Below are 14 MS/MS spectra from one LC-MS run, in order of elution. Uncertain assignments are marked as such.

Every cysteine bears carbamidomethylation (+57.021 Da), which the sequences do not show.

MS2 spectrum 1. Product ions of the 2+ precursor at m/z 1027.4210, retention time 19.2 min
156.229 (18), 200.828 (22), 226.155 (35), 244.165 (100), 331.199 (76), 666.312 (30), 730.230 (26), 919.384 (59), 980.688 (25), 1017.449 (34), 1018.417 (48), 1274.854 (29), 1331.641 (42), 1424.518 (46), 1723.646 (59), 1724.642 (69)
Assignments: 244.165 (y2); 331.199 (y3); 1017.449 (y10); 666.312 (y13 2+); 919.384 (y18 2+); 1723.646 (b17); 226.155 (y2-H2O); 1018.417 (prec-H2O 2+); 1724.642 (b17 13C)
Suggested sequence: TDCSSGDASRPSSDNADSPK
ID confidence: probable, 90%
Formula: C77H124N26O38S
Backbone bonds with an ion: 5 of 19

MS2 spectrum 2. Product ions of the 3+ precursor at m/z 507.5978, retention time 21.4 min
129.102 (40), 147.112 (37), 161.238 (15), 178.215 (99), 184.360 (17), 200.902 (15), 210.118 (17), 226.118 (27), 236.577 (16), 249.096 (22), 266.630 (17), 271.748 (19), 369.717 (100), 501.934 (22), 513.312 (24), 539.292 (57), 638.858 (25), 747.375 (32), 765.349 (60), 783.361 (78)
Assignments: 147.112 (y1); 513.312 (y4); 369.717 (y6 2+); 638.858 (y11 2+); 783.361 (b7); 129.102 (y1-H2O); 765.349 (b7-H2O); 226.118 (int(PQ))
Suggested sequence: EDIRPGDPQHTKK
ID confidence: probable, 90%
Formula: C64H105N21O22
Backbone bonds with an ion: 4 of 12

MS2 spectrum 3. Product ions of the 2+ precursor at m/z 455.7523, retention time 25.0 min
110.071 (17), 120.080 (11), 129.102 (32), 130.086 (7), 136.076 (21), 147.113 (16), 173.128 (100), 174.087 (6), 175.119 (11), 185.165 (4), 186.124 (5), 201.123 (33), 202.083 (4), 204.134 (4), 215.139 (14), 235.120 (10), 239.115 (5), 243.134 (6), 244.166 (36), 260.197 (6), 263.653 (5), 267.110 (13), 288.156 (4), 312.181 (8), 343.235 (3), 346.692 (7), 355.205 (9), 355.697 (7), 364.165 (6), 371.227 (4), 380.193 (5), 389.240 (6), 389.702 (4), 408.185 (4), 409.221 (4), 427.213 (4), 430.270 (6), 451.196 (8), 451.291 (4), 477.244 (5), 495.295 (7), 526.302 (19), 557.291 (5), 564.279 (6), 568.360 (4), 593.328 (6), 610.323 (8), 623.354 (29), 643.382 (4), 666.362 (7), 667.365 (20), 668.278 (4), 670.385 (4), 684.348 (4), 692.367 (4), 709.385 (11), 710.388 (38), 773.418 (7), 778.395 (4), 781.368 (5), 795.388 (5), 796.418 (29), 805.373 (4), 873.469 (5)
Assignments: 147.113 (y1); 260.197 (y2); 389.240 (y3); 526.302 (y4); 263.653 (y4 2+); 623.354 (y5); 312.181 (y5 2+); 710.388 (y6); 355.697 (y6 2+); 201.123 (b2); 288.156 (b3); 129.102 (y1-H2O); 130.086 (y1-NH3); 371.227 (y3-H2O); 692.367 (y6-H2O); 346.692 (y6-H2O 2+); 173.128 (a2); 215.139 (int(EL-CO)); 235.120 (int(PH)); 239.115 (int(HE-CO)); 243.134 (int(EL)); 267.110 (int(HE)); 364.165 (int(PHE)); 380.193 (int(HEL)); 451.196 (int(SPHE)); 477.244 (int(PHEL)); 110.071 (imm H)
Suggested sequence: SLSPHELK
ID confidence: secure, 99%
Formula: C40H67N11O13
Backbone bonds with an ion: 6 of 7
Further peaks fit a co-eluting peptide: LSVDYGKK/2 at m/z 455.25, with 495.295 (y4); 610.323 (y5); 709.385 (y6); 796.418 (y7)

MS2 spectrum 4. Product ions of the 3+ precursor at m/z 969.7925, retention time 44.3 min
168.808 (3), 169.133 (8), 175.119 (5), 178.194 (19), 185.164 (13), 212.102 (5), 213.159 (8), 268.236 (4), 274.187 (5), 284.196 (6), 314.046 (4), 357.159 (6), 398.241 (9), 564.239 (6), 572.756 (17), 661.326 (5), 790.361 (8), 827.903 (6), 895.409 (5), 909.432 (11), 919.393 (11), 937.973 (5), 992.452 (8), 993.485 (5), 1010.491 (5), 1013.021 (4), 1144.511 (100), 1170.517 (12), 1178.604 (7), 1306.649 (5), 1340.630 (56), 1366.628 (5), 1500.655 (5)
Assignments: 175.119 (y1); 274.187 (y2); 661.326 (y5); 790.361 (y6); 919.393 (y7); 1144.511 (y9); 572.756 (y9 2+); 1340.630 (y11); 1500.655 (y12); 213.159 (b2); 284.196 (b3); 398.241 (b4); 1178.604 (b11); 1306.649 (b12); 564.239 (y9-NH3 2+); 185.164 (a2); 212.102 (int(NP)); 357.159 (int(CPV))
Suggested sequence: VIANPPKAEEEQTCPVPQEEEEEVR
ID confidence: secure, 99%
Formula: C122H195N33O47S
Backbone bonds with an ion: 13 of 24

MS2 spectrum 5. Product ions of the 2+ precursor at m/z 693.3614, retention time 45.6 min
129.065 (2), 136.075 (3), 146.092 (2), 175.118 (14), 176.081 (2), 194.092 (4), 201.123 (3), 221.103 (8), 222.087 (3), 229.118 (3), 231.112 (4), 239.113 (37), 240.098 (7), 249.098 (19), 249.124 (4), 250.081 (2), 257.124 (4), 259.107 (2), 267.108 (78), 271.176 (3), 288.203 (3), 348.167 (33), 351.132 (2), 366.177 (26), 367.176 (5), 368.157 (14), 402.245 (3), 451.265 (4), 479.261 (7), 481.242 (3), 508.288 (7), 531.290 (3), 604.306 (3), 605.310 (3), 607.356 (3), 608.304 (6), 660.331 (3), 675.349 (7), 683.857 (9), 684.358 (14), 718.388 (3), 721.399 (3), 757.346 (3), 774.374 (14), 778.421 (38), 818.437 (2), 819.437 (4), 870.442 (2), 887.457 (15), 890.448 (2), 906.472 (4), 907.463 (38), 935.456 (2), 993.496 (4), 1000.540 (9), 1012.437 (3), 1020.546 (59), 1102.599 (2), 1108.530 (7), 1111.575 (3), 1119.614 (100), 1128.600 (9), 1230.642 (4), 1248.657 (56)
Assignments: 175.118 (y1); 288.203 (y2); 451.265 (y3); 508.288 (y4); 607.356 (y5); 721.399 (y6); 778.421 (y7); 907.463 (y8); 1020.546 (y9); 1119.614 (y10); 1248.657 (y11); 267.108 (b2); 366.177 (b3); 479.261 (b4); 608.304 (b5); 935.456 (b9); 271.176 (y2-NH3); 1102.599 (y10-NH3); 1230.642 (y11-H2O); 249.098 (b2-H2O); 348.167 (b3-H2O); 239.113 (a2); 684.358 (prec-H2O 2+); 201.123 (int(EV-CO)); 229.118 (int(EV)); 136.075 (imm Y)
Suggested sequence: HEVLEGNVGYLR
ID confidence: secure, 99%
Formula: C61H96N18O19
Backbone bonds with an ion: 11 of 11

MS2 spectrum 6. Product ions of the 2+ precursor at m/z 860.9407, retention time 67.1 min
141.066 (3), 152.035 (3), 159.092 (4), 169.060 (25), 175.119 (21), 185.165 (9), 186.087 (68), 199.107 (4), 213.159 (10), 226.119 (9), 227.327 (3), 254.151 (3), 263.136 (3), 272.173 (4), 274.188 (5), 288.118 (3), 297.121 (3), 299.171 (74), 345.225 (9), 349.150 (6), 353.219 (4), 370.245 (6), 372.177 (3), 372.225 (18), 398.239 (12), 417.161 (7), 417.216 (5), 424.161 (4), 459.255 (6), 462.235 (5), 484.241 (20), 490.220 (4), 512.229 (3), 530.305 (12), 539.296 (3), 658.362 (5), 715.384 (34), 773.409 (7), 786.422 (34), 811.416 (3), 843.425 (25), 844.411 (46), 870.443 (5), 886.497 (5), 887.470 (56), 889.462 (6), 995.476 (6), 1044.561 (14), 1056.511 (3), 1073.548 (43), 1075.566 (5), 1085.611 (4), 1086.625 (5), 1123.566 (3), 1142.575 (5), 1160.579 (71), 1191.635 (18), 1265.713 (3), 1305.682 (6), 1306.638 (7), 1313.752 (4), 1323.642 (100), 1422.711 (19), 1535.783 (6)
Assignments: 175.119 (y1); 274.188 (y2); 345.225 (y3); 530.305 (y5); 658.362 (y6); 715.384 (y7); 786.422 (y8); 887.470 (y9); 1073.548 (y10); 1160.579 (y11); 1323.642 (y12); 1422.711 (y13); 1535.783 (y14); 186.087 (b2); 299.171 (b3); 398.239 (b4); 870.443 (y9-NH3); 1056.511 (y10-NH3); 1142.575 (y11-H2O); 169.060 (b2-NH3); 370.245 (a4); 185.165 (int(LV-CO)); 213.159 (int(LV)); 159.092 (imm W)
Suggested sequence: GQLVYSWTAGQGQAVR
ID confidence: secure, 99%
Formula: C76H117N23O23
Backbone bonds with an ion: 13 of 15

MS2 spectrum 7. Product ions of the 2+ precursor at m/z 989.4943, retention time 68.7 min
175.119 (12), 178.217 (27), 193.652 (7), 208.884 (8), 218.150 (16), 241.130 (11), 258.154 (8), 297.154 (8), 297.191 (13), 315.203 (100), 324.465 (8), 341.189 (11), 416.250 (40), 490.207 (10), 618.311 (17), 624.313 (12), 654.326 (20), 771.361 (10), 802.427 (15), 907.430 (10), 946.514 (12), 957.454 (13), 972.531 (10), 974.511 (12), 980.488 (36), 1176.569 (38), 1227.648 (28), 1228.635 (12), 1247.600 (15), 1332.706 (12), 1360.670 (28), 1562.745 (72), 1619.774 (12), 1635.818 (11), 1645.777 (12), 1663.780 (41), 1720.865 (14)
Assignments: 218.150 (y2); 315.203 (y3); 416.250 (y4); 618.311 (y6); 802.427 (y8); 1720.865 (y17); 258.154 (b2); 974.511 (b9); 1176.569 (b11); 1247.600 (b12); 624.313 (b12 2+); 1360.670 (b13); 1562.745 (b15); 1663.780 (b16); 297.191 (y3-H2O); 241.130 (b2-NH3); 1645.777 (b16-H2O); 907.430 (b18-H2O 2+); 946.514 (a9); 980.488 (prec-H2O 2+)
Suggested sequence: TRPGSFQSLSDALSDTPAK
ID confidence: probable, 90%
Formula: C84H136N24O31
Backbone bonds with an ion: 8 of 18

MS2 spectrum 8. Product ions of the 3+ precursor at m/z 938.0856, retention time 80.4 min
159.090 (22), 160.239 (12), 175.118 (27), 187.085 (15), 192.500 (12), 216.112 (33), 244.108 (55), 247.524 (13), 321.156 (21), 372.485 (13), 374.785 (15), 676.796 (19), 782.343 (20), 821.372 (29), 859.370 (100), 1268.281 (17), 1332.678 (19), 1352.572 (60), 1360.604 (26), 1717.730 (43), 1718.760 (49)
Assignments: 175.118 (y1); 821.372 (y8); 1352.572 (y13); 676.796 (y13 2+); 782.343 (y15 2+); 1717.730 (y17); 859.370 (y17 2+); 244.108 (b2); 216.112 (a2); 159.090 (imm W)
Suggested sequence: GWFTSGSSTALPGPNPSTMDSGSGDKDR
ID confidence: uncertain, 60%

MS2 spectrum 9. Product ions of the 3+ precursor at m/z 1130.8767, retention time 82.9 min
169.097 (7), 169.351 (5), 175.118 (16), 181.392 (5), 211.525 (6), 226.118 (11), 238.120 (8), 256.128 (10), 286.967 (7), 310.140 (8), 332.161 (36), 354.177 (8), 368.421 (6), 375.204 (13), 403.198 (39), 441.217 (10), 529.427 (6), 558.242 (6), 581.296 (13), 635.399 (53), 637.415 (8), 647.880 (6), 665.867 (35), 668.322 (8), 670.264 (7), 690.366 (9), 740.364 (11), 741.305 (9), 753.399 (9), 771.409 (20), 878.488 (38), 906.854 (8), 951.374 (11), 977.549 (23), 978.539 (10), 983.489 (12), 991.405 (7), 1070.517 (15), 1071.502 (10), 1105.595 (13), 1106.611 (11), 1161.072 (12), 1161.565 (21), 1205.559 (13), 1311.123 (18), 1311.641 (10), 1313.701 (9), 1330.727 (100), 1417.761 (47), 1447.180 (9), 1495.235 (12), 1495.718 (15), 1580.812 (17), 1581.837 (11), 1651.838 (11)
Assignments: 175.118 (y1); 635.399 (y5); 878.488 (y7); 977.549 (y8); 1105.595 (y9); 1330.727 (y11); 665.867 (y11 2+); 1417.761 (y12); 1580.812 (y13); 1651.838 (y14); 1161.072 (y21 2+); 169.097 (b2); 332.161 (b3); 403.198 (b4); 771.409 (b8); 983.489 (b10); 1070.517 (b11); 1313.701 (y11-NH3); 753.399 (b8-H2O); 375.204 (a4); 226.118 (int(PQ)); 238.120 (int(PGT-H2O)); 256.128 (int(PGT)); 310.140 (int(PPD)); 354.177 (int(PQQ)); 581.296 (int(PGTLPD)); 1161.565 (y21 2+ 13C)
Suggested sequence: APYAPGTLPDSPPDSGSEAYSPQQVNEPHLLR
ID confidence: probable, 90%
Formula: C149H224N40O51
Backbone bonds with an ion: 15 of 31

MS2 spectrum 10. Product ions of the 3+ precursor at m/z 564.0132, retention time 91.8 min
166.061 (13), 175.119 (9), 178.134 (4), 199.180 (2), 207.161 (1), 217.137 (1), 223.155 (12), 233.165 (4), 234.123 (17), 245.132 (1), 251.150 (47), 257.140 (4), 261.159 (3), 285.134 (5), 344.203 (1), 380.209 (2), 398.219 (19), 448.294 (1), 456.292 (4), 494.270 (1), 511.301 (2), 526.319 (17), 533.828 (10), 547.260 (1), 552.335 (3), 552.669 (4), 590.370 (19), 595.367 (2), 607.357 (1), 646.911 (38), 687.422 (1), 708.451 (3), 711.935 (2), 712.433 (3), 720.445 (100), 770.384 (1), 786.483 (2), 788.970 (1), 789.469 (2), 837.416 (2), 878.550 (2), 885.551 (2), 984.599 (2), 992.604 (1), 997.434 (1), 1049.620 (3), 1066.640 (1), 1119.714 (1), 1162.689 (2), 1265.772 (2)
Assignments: 175.119 (y1); 456.292 (y4); 448.294 (y8 2+); 1066.640 (y10); 533.828 (y10 2+); 590.370 (y11 2+); 646.911 (y12 2+); 720.445 (y13 2+); 788.970 (y14 2+); 526.319 (y14 3+); 251.150 (b2); 398.219 (b3); 511.301 (b4); 595.367 (y5-NH3); 708.451 (y6-NH3); 878.550 (y8-NH3); 992.604 (y9-NH3); 1049.620 (y10-NH3); 711.935 (y13-NH3 2+); 380.209 (b3-H2O); 223.155 (a2); 233.165 (int(FI-CO)); 257.140 (int(HF-CO)); 261.159 (int(FI)); 285.134 (int(HF)); 712.433 (y13-NH3 2+ 13C); 789.469 (y14 2+ 13C)
Suggested sequence: LHFIIGNGILRPALR
ID confidence: secure, 99%
Formula: C79H132N24O17
Backbone bonds with an ion: 8 of 14

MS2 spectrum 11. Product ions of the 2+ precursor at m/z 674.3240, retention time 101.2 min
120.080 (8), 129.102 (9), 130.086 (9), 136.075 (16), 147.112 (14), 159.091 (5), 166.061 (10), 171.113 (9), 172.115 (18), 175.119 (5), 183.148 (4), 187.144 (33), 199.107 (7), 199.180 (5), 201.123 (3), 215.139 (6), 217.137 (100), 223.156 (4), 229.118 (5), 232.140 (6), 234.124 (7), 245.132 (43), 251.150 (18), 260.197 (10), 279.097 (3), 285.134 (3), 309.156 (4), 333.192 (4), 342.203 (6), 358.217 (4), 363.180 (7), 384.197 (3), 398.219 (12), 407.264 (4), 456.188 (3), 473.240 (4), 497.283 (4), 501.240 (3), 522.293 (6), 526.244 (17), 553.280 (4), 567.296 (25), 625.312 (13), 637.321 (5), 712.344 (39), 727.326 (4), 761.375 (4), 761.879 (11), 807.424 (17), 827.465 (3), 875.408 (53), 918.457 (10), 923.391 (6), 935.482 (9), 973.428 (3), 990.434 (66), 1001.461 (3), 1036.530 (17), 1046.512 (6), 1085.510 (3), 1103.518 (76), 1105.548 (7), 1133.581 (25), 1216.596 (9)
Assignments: 175.119 (y1); 232.140 (y2); 363.180 (y3); 526.244 (y4); 625.312 (y5); 712.344 (y6); 875.408 (y7); 990.434 (y8); 1103.518 (y9); 1216.596 (y10); 245.132 (b2); 358.217 (b3); 473.240 (b4); 1085.510 (y9-H2O); 217.137 (a2); 201.123 (int(LD-CO)); 229.118 (int(LD)); 279.097 (int(DY)); 342.203 (int(LLD)); 136.075 (imm Y)
Suggested sequence: MLLDYSVYMGR
ID confidence: secure, 99%
Formula: C60H94N14O17S2
Backbone bonds with an ion: 10 of 10

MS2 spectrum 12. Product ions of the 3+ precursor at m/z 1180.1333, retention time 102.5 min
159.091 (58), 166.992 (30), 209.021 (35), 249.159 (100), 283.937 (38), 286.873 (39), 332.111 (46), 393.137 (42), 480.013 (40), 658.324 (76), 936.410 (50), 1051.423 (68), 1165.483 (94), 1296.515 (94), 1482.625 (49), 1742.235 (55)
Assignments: 658.324 (y6); 936.410 (y8); 1051.423 (y9); 1165.483 (y10); 1296.515 (y11); 1482.625 (y12); 249.159 (a2); 393.137 (int(DNY)); 159.091 (imm W)
Suggested sequence: LYSEDYDDNYDYLESGNWMNDYDSTSHAR
ID confidence: uncertain, 60%

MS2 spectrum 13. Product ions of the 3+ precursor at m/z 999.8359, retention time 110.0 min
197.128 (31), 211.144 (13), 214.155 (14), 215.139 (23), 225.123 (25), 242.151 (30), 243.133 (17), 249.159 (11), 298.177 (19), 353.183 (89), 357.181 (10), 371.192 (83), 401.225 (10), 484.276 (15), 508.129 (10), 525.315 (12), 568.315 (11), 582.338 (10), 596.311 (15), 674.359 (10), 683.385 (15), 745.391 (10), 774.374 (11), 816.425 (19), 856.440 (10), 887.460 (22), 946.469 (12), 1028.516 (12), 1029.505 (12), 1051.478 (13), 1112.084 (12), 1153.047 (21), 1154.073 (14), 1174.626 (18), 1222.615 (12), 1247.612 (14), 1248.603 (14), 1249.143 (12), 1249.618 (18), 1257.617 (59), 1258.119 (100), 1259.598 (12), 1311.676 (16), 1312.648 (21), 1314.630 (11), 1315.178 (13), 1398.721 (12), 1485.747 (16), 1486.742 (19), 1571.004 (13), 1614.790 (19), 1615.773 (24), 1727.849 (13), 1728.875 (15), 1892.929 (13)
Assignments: 525.315 (y4); 582.338 (y5); 683.385 (y6); 1174.626 (y10); 1311.676 (y11); 1398.721 (y12); 1485.747 (y13); 1614.790 (y14); 1727.849 (y15); 1257.617 (y21 2+); 243.133 (b2); 371.192 (b3); 484.276 (b4); 1248.603 (y21-H2O 2+); 225.123 (b2-H2O); 353.183 (b3-H2O); 215.139 (a2); 211.144 (int(LP)); 214.155 (int(LQ-CO)); 242.151 (int(LQ)); 298.177 (int(PLS)); 1258.119 (y21 2+ 13C); 1486.742 (y13 13C)
Suggested sequence: ELQLPLSYYYIESSHNTYLTGHQLK
ID confidence: secure, 99%
Formula: C138H205N33O42
Backbone bonds with an ion: 12 of 24

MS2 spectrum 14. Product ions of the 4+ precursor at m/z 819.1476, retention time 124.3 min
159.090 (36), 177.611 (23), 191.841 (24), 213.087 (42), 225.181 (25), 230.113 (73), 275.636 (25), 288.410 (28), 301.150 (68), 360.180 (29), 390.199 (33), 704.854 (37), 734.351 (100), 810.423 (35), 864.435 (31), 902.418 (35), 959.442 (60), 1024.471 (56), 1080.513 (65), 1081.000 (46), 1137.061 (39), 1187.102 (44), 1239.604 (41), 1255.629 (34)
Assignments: 390.199 (y3); 959.442 (y16 2+); 1080.513 (y18 2+); 1137.061 (y19 2+); 230.113 (b2); 301.150 (b3); 902.418 (b8); 213.087 (b2-NH3); 159.090 (imm W)
Suggested sequence: TQAVGMWQVLLEDGVLNHVDQEHHFQDK
ID confidence: probable, 90%
Formula: C144H217N41O45S
Backbone bonds with an ion: 7 of 27

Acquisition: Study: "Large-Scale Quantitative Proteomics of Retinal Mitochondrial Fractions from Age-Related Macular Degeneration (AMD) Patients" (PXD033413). The analysed material came from Homo sapiens. The sample: material: retinal pigment epithelium, organelle-enriched fraction; clinical group: no AMD (Minnesota Grading System stage 1). The protease here was trypsin. The mass spectrometer was Orbitrap Fusion Lumos.